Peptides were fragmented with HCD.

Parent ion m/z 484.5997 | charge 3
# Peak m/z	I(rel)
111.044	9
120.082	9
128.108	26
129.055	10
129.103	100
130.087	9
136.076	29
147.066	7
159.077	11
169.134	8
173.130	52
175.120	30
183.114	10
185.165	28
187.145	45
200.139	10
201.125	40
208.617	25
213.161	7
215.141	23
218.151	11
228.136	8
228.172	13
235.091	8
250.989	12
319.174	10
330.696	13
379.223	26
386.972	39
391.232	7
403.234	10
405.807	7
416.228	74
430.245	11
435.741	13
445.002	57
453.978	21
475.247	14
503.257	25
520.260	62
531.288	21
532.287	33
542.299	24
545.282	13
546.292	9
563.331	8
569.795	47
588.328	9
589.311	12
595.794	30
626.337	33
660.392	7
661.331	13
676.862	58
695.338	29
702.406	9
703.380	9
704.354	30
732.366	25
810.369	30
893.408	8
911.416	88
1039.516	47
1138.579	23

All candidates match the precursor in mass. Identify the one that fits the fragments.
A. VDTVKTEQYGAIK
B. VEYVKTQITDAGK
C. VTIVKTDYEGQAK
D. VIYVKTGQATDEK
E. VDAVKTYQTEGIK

VTIVKTDYEGQAK, candidate C. b and y ions with a match: 1 for A, 2 for B, 12 for C, 2 for D and 1 for E.

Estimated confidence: 99%
Annotation:
ion	m/z
y2	218.15
y4	403.23
y6	695.34
y7	810.37
y8	911.42
y9	1039.52
y9++	520.26
y10	1138.58
y10++	569.80
y11++	626.34
y12++	676.86
b2	201.13
y1-H2O	129.10
y1-NH3	130.09
y2-H2O	200.14
y8-H2O	893.41
b2-H2O	183.11
b10-NH3++	545.28
a2	173.13
internal IV-CO	185.17
internal TI-CO	187.15
internal IV	213.16
internal TI	215.14
internal VK	228.17
immonium Y	136.08